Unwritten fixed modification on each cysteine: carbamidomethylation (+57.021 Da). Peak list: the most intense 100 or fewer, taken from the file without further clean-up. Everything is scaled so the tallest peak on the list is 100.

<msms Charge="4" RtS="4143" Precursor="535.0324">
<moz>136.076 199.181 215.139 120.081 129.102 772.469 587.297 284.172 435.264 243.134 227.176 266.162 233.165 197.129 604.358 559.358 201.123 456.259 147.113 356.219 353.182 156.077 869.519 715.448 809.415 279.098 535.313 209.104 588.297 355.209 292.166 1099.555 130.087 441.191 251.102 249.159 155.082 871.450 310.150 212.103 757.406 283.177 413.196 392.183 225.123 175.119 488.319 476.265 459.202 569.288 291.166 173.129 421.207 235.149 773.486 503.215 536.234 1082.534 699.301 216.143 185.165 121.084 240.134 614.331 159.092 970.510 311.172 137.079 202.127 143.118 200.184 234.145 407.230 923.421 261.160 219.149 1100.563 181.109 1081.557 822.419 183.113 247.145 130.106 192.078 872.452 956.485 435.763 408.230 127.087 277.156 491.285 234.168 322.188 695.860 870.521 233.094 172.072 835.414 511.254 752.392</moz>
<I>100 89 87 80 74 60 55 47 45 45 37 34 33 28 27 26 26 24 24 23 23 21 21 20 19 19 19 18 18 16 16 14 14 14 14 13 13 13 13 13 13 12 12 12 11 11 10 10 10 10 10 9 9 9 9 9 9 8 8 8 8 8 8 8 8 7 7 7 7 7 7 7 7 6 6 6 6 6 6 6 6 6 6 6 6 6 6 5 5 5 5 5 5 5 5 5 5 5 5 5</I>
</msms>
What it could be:
#1 ILELYDYKEVNGIMTAHK: firm
Modifications: none | Theoretical neutral mass: 2136.0925 Da | Mass error: +3.7 ppm | Matched intensity: 42% | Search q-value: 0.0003 | Protein's organism: Treponema denticola | Measured neutral mass: 2136.100 Da | Residues whose order the peaks leave open: L4-D6, G12-I13
Peak identities:
- y1, 147.113
- y2, 284.172
- y3, 355.209
- y4, 456.259
- y5, 587.297
- y7, 757.406
- y8, 871.450
- y9, 970.510
- y10, 1099.555
- y11^2+, 614.331
- y12^2+, 695.860
- b2, 227.176
- b3, 356.219
- y1-18, 129.102
- y1-17, 130.087
- y2-18, 266.162
- y5-18, 569.288
- y10-18, 1081.557
- y10-17, 1082.534
- a2, 199.181
- int(TAH), 310.150
- int(LYD), 392.183
- int(YKE), 421.207
- int(MTAH), 441.191
- int(DYKE), 536.234
- imm(Y), 136.076
- y1-18 M+1, 130.106
- imm(Y) M+1, 137.079
- a2 M+1, 200.184
- y5 M+1, 588.297
- y8 M+1, 872.452
- y10 M+1, 1100.563

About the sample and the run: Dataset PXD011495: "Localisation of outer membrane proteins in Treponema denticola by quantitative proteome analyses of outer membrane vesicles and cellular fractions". Sample organism: Treponema denticola ATCC 35405. Recorded for this sample: strain: ATCC 35405. The proteins underwent trypsin digestion. Instrument = Q Exactive; fragmentation = HCD.